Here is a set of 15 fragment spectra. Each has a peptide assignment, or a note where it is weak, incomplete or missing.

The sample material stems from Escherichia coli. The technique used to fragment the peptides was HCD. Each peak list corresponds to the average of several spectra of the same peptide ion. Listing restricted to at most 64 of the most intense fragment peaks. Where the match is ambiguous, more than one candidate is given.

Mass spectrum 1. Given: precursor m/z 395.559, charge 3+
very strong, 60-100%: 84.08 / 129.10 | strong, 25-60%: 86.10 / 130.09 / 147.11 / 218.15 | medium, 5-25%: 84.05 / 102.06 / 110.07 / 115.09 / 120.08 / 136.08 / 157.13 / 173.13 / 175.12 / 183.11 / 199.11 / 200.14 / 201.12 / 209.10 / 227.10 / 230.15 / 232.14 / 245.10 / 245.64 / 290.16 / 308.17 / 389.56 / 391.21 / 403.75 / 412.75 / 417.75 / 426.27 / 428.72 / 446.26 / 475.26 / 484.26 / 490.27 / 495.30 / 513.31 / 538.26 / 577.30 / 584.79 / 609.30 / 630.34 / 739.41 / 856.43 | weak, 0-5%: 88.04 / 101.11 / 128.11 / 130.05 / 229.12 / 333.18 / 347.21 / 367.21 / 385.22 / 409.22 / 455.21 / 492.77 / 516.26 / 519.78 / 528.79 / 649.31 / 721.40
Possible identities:
1. EVRKPELDAK [near certain]
Modified residues: none
Species: Escherichia coli
Fragment matches: 84.05 Imm-E-H2O, 84.08 Imm-K-NH3, 86.10 Imm-L/I, 88.04 Imm-D, 101.11 Imm-K, 102.06 a1, 129.10 y1-H2O, 130.09 y1-NH3, 147.11 y1, 200.14 y2-H2O, 201.12 a2, 218.15 y2, 229.12 b2, 333.18 y3, 367.21 b3-H2O, 385.22 b3, 389.56 precursor-H2O(3+), 417.75 b7-H2O(2+), 446.26 y4, 455.21 PELD internal, 475.26 b8-H2O(2+), 484.26 b8(2+), 495.30 b4-H2O, 513.31 b4, 519.78 b9(2+), 721.40 b6-H2O, 739.41 b6

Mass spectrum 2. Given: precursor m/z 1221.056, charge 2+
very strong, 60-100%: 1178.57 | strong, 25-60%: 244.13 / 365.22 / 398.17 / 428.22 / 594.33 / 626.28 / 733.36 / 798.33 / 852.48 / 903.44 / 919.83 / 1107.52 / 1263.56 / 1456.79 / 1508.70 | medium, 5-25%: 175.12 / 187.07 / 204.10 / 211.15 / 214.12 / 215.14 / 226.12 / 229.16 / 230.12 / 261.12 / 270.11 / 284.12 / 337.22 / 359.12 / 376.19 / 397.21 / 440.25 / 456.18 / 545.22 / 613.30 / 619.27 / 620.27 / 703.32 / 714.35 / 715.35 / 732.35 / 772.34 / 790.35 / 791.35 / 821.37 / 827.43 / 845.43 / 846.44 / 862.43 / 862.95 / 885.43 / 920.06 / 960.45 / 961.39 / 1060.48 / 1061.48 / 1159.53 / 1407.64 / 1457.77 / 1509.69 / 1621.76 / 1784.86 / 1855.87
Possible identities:
1. FDGFVHSIGFAPGDQLDGDYVNA [very likely]
Modified residues: none
Species: Escherichia coli
Fragment matches: 187.07 y2-NH3, 204.10 y2, 226.12 APG internal, 270.11 PGD internal, 398.17 PGDQ internal, 620.27 y6-H2O, 626.28 PGDQLD internal, 703.32 b6, 715.35 b14-H2O(2+), 772.34 b7-H2O, 790.35 b7, 791.35 b7 isotope, 885.43 b8-H2O, 903.44 b8, 960.45 b9, 1061.48 y20(2+), 1107.52 b10, 1178.57 b11, 1263.56 y12

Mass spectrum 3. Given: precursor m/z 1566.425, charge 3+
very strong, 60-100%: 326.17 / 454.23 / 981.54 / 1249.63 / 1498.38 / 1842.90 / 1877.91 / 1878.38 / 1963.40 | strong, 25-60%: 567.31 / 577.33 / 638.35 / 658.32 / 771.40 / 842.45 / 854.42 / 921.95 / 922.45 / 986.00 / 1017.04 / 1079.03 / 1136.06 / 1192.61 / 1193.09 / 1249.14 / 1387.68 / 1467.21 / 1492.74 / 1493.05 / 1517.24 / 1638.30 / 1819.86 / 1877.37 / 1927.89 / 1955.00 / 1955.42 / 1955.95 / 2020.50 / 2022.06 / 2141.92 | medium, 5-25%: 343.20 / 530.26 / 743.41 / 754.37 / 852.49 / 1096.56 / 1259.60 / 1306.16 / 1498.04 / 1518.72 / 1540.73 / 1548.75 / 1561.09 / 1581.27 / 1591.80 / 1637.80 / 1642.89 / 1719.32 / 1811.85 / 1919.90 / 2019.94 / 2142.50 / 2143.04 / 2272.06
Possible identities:
1. GFPIDQLATDSNYLEVC[+57.0215]YILLN[+0.9840]GEKPTQEQYDEFKTTVTR [very likely]
2. GFPIDQLATDSN[+0.9840]YLEVC[+57.0215]YILLNGEKPTQEQYDEFKTTVTR [long shot]
These differ only in where the modification sits.
Modified residues: carbamidomethylation on C17 and deamidation on N22
Species: Escherichia coli
Fragment matches for the leading candidate: 326.17 PID internal, 454.23 PIDQ internal, 530.26 b5, 567.31 PIDQL internal, 577.33 y5, 638.35 PIDQLA internal, 658.32 b6, 743.41 a7, 754.37 b7-NH3, 771.40 b7, 842.45 b8, 852.49 y7, 921.95 y15(2+), 922.45 y15(2+) isotope, 981.54 y8, 986.00 y16(2+), 1079.03 y18(2+), 1096.56 y9, 1193.09 y20(2+), 1249.63 y21(2+), 1259.60 b12, 1306.16 y22(2+), 1387.68 y11, 1498.38 y38(3+), 1517.24 y25(2+), 1518.72 b14-NH3, 1638.30 y27(2+), 1811.85 y30-NH3(2+), 1842.90 y15, 1877.91 y31(2+), 1878.38 y31(2+) isotope, 1919.90 y32-NH3(2+), 1955.42 y33-NH3(2+), 2020.50 y34(2+), 2272.06 y19

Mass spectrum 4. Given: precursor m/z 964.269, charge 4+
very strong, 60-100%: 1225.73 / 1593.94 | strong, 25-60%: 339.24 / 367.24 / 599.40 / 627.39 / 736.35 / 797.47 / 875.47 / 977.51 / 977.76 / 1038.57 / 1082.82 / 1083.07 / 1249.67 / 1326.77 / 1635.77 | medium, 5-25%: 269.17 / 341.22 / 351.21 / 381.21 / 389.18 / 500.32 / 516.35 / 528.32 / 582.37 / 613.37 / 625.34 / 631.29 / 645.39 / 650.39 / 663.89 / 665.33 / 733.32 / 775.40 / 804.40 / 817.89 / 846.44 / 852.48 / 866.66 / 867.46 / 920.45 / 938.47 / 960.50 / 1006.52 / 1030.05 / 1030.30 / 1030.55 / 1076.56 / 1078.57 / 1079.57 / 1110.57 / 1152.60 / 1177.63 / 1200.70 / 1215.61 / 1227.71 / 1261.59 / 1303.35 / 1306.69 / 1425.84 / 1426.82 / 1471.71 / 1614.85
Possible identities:
1. FLGPLVPIPAMHQVPEDAQGYPAVTPEQLLELQKK [very likely]
Modified residues: none
Species: Escherichia coli
Fragment matches: 367.24 GPLV internal, 389.18 GYPA internal, 500.32 y8(2+), 516.35 y4, 528.32 b5, 599.40 a6, 613.37 y10(2+), 627.39 b6, 645.39 y5, 663.89 y11(2+), 797.47 y14(2+), 1006.52 y27(3+), 1076.56 y29(3+), 1177.63 y21(2+), 1225.73 y10, 1306.69 b25-NH3(2+), 1326.77 y11, 1425.84 y12, 1426.82 y12 isotope, 1593.94 y14

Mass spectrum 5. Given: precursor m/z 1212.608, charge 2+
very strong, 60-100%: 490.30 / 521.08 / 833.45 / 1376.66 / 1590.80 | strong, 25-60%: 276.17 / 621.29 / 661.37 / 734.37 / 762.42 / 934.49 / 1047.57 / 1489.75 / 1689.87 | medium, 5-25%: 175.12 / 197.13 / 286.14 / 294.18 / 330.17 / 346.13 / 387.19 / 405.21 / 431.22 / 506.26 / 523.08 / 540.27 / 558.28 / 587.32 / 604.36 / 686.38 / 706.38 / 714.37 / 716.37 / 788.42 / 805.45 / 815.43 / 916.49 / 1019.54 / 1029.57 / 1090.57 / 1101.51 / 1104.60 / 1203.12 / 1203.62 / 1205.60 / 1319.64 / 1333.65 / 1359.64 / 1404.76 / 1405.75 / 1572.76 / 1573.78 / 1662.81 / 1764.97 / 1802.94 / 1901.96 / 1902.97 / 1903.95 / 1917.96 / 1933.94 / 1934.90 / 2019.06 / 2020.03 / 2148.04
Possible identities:
1. FKETDLVTIGN[+0.9840]DAWATGNPVFK [near certain]
Modified residues: deamidation on N11
Species: Escherichia coli
Fragment matches: 197.13 PV internal, 276.17 b2, 286.14 IGN[+0.9840] internal, 294.18 y2, 330.17 TDL internal, 346.13 ETD internal, 387.19 TIGN[+0.9840] internal, 405.21 b3, 490.30 y4, 506.26 b4, 587.32 y5-NH3, 621.29 b5, 661.37 y6, 706.38 a6, 716.37 b6-H2O, 734.37 b6, 762.42 y7, 805.45 a7, 815.43 b7-H2O, 833.45 b7, 916.49 b8-H2O, 934.49 b8, 1019.54 y9, 1029.57 b9-H2O, 1047.57 b9, 1090.57 y10, 1104.60 b10, 1203.62 precursor-H2O(2+), 1205.60 y11, 1359.64 y13-H2O, 1662.81 b15, 1934.90 b18

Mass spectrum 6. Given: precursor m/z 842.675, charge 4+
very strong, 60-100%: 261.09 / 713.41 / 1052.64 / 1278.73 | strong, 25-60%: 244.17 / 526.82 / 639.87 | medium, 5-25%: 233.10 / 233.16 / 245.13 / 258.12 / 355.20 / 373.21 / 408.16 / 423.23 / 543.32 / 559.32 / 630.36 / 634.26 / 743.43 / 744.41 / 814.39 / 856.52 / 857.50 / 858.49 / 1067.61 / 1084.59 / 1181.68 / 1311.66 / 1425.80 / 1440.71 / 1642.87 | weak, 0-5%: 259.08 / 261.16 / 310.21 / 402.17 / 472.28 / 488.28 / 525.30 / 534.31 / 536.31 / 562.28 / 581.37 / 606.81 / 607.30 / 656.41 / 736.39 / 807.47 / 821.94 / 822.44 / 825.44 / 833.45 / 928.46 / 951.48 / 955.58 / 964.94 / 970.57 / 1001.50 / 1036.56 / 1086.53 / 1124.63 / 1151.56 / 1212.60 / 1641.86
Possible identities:
1. GDTLC[+57.0215]DPDAPIILERM[+15.9949]EFPEPVISIAVEPK [very likely]
Modified residues: carbamidomethylation on C5 and oxidation on M16
Species: Escherichia coli
Fragment matches: 244.17 y2, 245.13 FP internal, 310.21 PVI internal, 355.20 y3-H2O, 373.21 y3, 423.23 PEPV internal, 472.28 y4, 525.30 y5-H2O, 526.82 y10(2+), 536.31 PEPVI internal, 543.32 y5, 581.37 PVISIA internal, 639.87 y12(2+), 713.41 y13(2+), 743.43 y7, 856.52 y8, 955.58 y9, 1052.64 y10, 1181.68 y11, 1278.73 y12, 1425.80 y13

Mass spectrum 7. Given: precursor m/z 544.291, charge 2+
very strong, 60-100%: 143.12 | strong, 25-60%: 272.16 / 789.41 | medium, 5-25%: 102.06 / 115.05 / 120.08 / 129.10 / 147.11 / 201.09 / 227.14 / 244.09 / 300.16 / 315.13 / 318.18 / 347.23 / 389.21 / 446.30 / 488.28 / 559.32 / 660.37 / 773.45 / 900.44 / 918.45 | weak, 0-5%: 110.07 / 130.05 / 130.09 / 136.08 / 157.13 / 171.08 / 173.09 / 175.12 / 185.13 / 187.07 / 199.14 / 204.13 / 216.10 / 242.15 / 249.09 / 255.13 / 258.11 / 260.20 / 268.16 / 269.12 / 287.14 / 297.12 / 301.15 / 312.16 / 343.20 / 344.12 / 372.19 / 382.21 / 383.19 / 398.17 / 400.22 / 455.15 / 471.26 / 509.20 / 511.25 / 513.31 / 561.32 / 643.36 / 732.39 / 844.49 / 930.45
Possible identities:
1. GGEALTAVANGK [near certain]
Modified residues: none
Species: Escherichia coli
Fragment matches: 102.06 Imm-E, 115.05 b2, 129.10 y1-H2O, 130.09 y1-NH3, 147.11 y1, 204.13 y2, 216.10 a3, 242.15 AVA internal, 244.09 b3, 258.11 GEA internal, 272.16 TAV internal, 287.14 a4, 297.12 b4-H2O, 301.15 y3-NH3, 315.13 b4, 318.18 y3, 343.20 TAVA internal, 372.19 y4-NH3, 389.21 y4, 471.26 y5-NH3, 488.28 y5, 511.25 b6-H2O, 559.32 y6, 660.37 y7, 773.45 y8, 844.49 y9

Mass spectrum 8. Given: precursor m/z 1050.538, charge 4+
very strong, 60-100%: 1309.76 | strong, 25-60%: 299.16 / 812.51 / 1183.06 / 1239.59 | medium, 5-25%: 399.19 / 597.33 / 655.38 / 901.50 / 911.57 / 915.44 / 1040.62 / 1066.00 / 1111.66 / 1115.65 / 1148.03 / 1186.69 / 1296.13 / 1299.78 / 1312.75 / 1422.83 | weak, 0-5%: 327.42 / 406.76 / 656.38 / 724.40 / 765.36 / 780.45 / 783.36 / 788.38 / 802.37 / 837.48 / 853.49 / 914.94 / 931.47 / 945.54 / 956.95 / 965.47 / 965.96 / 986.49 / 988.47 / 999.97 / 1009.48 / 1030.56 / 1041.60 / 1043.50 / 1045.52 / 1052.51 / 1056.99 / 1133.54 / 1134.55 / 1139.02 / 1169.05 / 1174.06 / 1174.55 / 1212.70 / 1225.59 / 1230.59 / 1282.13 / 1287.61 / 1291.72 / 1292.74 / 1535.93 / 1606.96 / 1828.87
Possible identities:
1. FAGDLFHTRPLEEEADTSNYALIPTAEVPLTNLVRGEI [very likely]
Modified residues: none
Species: Escherichia coli
Fragment matches: 399.19 PTAE internal, 765.36 b20(3+), 788.38 b7, 901.50 y8, 914.94 b16(2+), 915.44 b16(2+) isotope, 956.95 b17-NH3(2+), 965.47 b17(2+), 965.96 b17(2+) isotope, 999.97 b18-H2O(2+), 1045.52 b9, 1056.99 b19-H2O(2+), 1066.00 b19(2+), 1111.66 y10, 1139.02 b20-NH3(2+), 1174.06 b21-H2O(2+), 1174.55 b21-NH3(2+), 1183.06 b21(2+), 1230.59 b22-H2O(2+), 1239.59 b22(2+), 1287.61 b23-NH3(2+), 1296.13 b23(2+), 1828.87 b16

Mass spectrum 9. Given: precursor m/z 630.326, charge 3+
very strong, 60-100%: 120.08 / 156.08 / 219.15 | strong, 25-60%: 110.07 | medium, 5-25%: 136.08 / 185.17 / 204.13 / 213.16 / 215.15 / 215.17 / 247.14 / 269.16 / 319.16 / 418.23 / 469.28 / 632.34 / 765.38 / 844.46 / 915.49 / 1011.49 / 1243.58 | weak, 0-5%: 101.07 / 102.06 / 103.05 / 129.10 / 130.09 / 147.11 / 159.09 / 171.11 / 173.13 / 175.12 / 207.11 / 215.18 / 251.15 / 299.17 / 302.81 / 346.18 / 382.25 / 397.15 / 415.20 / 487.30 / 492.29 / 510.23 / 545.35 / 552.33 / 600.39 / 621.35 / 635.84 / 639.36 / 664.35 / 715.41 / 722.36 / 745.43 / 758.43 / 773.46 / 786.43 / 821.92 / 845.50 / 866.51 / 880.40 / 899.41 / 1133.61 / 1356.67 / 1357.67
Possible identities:
1. FVLSN[+0.9840]GHGSMLIYSLLH [near certain]
Modified residues: deamidation on N5
Species: Escherichia coli
Fragment matches: 110.07 Imm-H, 120.08 Imm-F, 136.08 Imm-Y, 156.08 y1, 185.17 VL-CO internal, 213.16 VL internal, 219.15 a2, 247.14 b2, 251.15 y2-H2O, 269.16 y2, 382.25 y3, 397.15 SN[+0.9840]GH internal, 469.28 y4, 632.34 y5, 635.84 y11(2+), 664.35 y12(2+), 745.43 y6, 765.38 y14(2+), 821.92 y15(2+), 1133.61 y10

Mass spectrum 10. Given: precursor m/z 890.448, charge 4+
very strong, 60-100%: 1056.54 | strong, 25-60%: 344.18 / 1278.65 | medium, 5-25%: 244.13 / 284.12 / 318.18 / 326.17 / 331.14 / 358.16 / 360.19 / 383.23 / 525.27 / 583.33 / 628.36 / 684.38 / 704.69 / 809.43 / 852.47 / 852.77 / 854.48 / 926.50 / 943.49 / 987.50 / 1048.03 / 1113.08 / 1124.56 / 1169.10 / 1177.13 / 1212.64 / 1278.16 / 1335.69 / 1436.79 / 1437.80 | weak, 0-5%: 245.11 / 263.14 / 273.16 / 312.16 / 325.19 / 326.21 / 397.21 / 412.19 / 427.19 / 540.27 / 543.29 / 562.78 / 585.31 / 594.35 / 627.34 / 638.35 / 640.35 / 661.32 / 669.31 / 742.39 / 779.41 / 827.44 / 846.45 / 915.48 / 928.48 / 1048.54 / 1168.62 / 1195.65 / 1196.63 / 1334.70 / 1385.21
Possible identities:
1. GFIEDVETIMAQIPEGHQTALFSATMPEAIRR [very likely]
Modified residues: none
Species: Escherichia coli
Fragment matches: 284.12 PEG internal, 318.18 b3, 325.19 y8(3+), 326.17 ETI-H2O internal, 331.14 MAQ internal, 344.18 ETI internal, 358.16 IED internal, 397.21 IPEG internal, 661.32 b6, 704.69 y19(3+), 742.39 y20(3+), 846.45 y15(2+), 854.48 y7-H2O, 943.49 y17(2+), 1048.03 y19-NH3(2+), 1048.54 y19-NH3(2+) isotope, 1056.54 y19(2+), 1113.08 y20(2+), 1177.13 y21(2+), 1212.64 y22(2+), 1278.16 y23(2+), 1278.65 y11, 1334.70 y24(2+), 1385.21 y25(2+)

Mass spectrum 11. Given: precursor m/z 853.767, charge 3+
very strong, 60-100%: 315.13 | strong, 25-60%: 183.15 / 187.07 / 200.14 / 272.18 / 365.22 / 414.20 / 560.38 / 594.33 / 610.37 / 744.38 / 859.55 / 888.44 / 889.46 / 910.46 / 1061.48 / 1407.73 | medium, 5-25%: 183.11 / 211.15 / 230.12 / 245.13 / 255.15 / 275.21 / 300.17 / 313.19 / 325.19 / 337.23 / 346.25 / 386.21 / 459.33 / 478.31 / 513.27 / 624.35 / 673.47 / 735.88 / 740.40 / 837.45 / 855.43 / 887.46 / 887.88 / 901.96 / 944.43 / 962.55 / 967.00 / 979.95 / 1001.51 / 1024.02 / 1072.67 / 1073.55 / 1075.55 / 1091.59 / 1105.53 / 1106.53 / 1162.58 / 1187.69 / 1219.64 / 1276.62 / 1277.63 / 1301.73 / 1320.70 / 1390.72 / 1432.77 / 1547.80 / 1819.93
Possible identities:
1. GEQVVNIGSQDMNDNVWLTLAKK [near certain]
Modified residues: none
Species: Escherichia coli
Fragment matches: 187.07 b2, 200.14 AK internal, 272.18 y5-NH3(2+), 275.21 y2, 300.17 WL internal, 313.19 VVN internal, 315.13 b3, 346.25 y3, 386.21 a4, 414.20 b4, 459.33 y4, 513.27 b5, 560.38 y5, 673.47 y6, 740.40 b7, 859.55 y7, 901.96 y16-NH3(2+), 910.46 y16(2+), 967.00 y17(2+), 1024.02 y18(2+), 1072.67 y9, 1073.55 y19(2+), 1187.69 y10, 1301.73 y11, 1432.77 y12, 1547.80 y13, 1819.93 y16

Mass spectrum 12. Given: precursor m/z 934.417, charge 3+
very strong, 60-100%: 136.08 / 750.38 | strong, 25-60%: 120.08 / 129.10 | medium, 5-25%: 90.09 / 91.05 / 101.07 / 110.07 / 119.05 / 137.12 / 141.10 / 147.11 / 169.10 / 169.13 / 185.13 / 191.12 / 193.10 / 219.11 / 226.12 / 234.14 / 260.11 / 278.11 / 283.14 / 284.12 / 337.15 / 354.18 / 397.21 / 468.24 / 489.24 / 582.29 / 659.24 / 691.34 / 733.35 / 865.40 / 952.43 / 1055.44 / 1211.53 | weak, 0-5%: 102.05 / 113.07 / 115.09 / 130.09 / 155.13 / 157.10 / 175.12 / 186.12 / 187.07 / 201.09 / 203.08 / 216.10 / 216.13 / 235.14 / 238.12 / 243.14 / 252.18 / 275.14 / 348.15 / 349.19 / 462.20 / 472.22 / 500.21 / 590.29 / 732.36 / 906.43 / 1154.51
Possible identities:
1. FAENKTSQN[+0.9840]SVYGYGVCSDPANAYSK [near certain]
Modified residues: deamidation on N9
Species: Escherichia coli
Fragment matches: 101.07 Imm-Q, 102.05 Imm-E, 120.08 Imm-F, 129.10 y1-H2O, 130.09 y1-NH3, 136.08 Imm-Y, 141.10 PA-CO internal, 147.11 y1, 157.10 GV internal, 169.10 PA internal, 191.12 a2, 201.09 AE internal, 203.08 VC internal, 216.10 SQ internal, 216.13 y2-H2O, 219.11 b2, 234.14 y2, 235.14 y2 isotope, 243.14 NK internal, 260.11 GVC internal, 278.11 GYG internal, 283.14 PAN internal, 284.12 DPA internal, 348.15 b3, 354.18 PANA internal, 397.21 y3, 462.20 b4, 468.24 y4, 582.29 y5, 590.29 b5, 691.34 b6, 732.36 y7-H2O, 733.35 y7-NH3, 750.38 y7, 865.40 y8, 906.43 b8, 952.43 y9, 1055.44 y10, 1154.51 y11, 1211.53 y12

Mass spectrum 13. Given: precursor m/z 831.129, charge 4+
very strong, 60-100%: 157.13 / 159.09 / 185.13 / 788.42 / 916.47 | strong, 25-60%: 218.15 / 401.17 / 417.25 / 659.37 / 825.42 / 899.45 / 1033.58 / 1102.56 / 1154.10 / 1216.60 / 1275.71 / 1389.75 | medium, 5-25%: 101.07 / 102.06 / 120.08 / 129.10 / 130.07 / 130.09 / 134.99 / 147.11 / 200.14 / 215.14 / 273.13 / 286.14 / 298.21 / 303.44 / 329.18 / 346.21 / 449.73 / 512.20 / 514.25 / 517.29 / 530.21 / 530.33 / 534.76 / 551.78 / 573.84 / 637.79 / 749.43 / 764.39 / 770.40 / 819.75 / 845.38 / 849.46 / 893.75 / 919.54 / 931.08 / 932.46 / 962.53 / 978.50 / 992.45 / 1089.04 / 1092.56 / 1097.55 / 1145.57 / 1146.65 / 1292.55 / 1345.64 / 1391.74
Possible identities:
1. GDIDLEPFVTHTM[+15.9949]SLDEINDAFDLM[+15.9949]HEGK [very likely]
Modified residues: oxidation on M13 and oxidation on M25
Species: Escherichia coli
Fragment matches: 102.06 Imm-E, 120.08 Imm-F, 129.10 y1-H2O, 130.09 y1-NH3, 147.11 y1, 286.14 b3, 401.17 b4, 514.25 b5, 845.38 y7, 893.75 y23(3+), 992.45 y8, 1292.55 y11

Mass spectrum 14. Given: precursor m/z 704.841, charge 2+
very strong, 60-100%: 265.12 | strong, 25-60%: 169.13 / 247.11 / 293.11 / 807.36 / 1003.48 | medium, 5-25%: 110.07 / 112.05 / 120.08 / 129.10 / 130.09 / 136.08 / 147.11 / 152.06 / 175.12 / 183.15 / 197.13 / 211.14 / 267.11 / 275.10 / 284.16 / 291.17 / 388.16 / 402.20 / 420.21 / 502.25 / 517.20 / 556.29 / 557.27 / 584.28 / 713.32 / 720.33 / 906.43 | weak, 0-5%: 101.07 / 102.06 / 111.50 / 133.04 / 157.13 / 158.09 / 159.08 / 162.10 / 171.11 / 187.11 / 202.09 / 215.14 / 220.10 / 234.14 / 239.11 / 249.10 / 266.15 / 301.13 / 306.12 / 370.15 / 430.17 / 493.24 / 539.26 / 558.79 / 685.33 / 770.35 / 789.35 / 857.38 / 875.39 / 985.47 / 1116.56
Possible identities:
1. EYLPVSYHEGSK [near certain]
Modified residues: none
Fragment matches: 102.06 a1, 110.07 Imm-H, 129.10 y1-H2O, 130.09 y1-NH3, 136.08 Imm-Y, 147.11 y1, 169.13 PV-CO internal, 183.15 LP-CO internal, 187.11 VS internal, 197.13 PV internal, 211.14 LP internal, 234.14 y2, 239.11 HE-CO internal, 249.10 HE-H2O internal, 265.12 a2, 266.15 PVS-H2O internal, 267.11 HE internal, 275.10 b2-H2O, 284.16 PVS internal, 291.17 y3, 293.11 b2, 301.13 YH internal, 370.15 SYH-H2O internal, 388.16 SYH internal, 402.20 y4-H2O, 420.21 y4, 430.17 YHE internal, 493.24 y9-H2O(2+), 502.25 y9(2+), 517.20 SYHE internal, 539.26 y5-H2O, 557.27 y5, 558.79 y10(2+), 584.28 PVSYH internal, 713.32 PVSYHE internal, 720.33 y6, 789.35 y7-H2O, 807.36 y7, 906.43 y8, 985.47 y9-H2O, 1003.48 y9, 1116.56 y10

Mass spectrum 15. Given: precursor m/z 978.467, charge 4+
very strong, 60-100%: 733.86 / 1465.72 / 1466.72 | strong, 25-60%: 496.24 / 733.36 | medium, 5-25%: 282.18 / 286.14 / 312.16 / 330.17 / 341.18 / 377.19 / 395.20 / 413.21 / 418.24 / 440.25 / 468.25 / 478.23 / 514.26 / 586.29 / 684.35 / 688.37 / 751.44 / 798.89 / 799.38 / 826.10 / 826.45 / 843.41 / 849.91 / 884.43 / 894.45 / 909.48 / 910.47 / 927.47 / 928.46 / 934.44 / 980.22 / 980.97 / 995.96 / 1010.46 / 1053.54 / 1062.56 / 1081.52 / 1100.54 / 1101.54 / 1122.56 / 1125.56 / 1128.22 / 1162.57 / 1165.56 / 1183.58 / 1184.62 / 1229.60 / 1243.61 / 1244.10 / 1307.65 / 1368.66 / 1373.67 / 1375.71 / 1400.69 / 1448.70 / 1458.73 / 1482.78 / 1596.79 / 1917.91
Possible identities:
1. E[-18.0106]VTTTPLAADDWKGVEPIYETM[+15.9949]PGWSESTFGVKDR [toss-up]
2. E[-18.0106]VTTTPLAADDW[+15.9949]KGVEPIYETMPGWSESTFGVKDR [long shot]
These differ only in where the modification sits.
Fragment matches for the leading candidate: 282.18 PLA internal, 286.14 GVE internal, 312.16 b3, 395.20 b4-H2O, 413.21 b4, 418.24 y3, 468.25 PLAAD internal, 496.24 b5-H2O, 514.26 b5, 733.36 y13(2+), 733.86 y13(2+) isotope, 909.48 y8, 1125.56 y10, 1368.66 y12, 1465.72 y13, 1466.72 y13 isotope